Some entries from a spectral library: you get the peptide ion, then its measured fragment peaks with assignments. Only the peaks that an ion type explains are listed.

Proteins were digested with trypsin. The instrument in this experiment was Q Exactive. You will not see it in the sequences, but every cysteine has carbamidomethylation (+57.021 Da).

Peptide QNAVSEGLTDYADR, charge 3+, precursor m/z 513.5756
136.08 259 immonium Y
175.12 456 y1
226.08 90 b2-NH3
258.15 129 int. AVS
296.14 85 b3-H2O
297.12 126 b3-NH3
314.15 165 b3
361.18 256 y3
395.20 77 b4-H2O
413.21 85 b4
524.25 999 y4
639.27 678 y5
668.30 95 b7-H2O
686.31 111 b7
740.32 807 y6
892.42 291 y8-H2O
910.43 73 y8
Conf.: 0.99